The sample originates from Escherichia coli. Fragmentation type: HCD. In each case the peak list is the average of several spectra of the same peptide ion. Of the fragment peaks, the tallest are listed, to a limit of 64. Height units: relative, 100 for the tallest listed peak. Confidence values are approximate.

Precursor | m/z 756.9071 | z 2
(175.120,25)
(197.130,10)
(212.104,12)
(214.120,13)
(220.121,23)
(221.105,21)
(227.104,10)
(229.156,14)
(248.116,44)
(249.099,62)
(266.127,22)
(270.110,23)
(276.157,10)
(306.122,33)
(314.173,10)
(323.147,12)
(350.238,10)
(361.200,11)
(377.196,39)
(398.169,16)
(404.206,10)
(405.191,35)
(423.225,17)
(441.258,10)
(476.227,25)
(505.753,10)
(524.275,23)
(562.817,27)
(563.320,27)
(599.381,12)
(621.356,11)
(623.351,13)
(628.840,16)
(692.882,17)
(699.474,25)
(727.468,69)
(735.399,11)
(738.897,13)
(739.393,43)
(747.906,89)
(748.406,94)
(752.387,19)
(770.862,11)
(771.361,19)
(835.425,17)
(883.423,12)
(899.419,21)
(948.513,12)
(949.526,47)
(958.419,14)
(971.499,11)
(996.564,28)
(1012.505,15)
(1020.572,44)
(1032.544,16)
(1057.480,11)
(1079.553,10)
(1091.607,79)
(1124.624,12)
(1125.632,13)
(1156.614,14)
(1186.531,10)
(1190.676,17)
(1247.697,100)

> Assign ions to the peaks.
y1 175.120
y2 361.200
y4 621.356
y7 949.526
y8 1020.572
y9 1091.607
y10 1190.676
y11 1247.697
y12^2+ 692.882
b2 266.127
b3 323.147
b2-18 248.116
b2-17 249.099
b3-17 306.122
b4-18 404.206
b4-17 405.191
b5-17 476.227
parent-18^2+ 747.906
parent-18^2+ M+1 748.406

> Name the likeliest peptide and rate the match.
QHGVAASQLFLWR
ID confidence: firm, 99%

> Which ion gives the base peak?
Peak at m/z 1247.697, assigned y11: the last 11 residues (GVAASQLFLWR), charge 1+.

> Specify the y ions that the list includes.
y1, y2, y4, y7, y8, y9, y10, y11 and y12.

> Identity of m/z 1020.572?
m/z 1020.572 represents y8, namely the last 8 residues (ASQLFLWR), charge 1+.

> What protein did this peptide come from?
Transposase InsC for insertion element IS2A (insC1, P0CF40), residues 38 to 50 (other genes whose proteins hold it: 10).